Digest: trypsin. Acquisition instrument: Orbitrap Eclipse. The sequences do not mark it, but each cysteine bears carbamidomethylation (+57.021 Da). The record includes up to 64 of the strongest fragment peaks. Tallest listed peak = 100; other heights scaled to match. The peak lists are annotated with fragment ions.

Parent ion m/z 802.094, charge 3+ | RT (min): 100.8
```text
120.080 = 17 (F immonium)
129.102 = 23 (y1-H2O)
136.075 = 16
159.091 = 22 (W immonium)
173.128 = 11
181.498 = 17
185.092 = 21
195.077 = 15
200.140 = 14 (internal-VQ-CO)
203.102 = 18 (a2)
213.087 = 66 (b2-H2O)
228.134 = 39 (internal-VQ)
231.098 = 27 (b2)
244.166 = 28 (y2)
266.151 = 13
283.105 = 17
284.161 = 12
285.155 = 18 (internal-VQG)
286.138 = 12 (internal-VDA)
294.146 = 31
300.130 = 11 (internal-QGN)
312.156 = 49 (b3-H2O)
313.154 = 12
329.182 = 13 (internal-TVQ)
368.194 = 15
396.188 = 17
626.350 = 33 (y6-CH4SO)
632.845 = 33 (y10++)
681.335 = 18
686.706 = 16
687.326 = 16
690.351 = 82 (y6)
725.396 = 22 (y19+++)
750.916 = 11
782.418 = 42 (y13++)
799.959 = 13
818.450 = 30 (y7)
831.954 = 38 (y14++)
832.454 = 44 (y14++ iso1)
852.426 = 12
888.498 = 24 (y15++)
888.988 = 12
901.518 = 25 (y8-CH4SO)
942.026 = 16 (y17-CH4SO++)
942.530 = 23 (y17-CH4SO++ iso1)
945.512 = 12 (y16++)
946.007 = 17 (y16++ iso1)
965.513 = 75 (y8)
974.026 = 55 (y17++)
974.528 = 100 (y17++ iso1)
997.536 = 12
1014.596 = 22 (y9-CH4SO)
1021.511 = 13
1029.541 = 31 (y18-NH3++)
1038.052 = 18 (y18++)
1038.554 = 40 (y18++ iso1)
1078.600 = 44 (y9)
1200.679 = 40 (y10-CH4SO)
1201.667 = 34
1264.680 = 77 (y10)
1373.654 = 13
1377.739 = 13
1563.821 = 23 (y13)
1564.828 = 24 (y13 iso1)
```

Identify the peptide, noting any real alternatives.
* ETVQGNLVDAIWIFKPTTM(ox)PK (confidence 99%)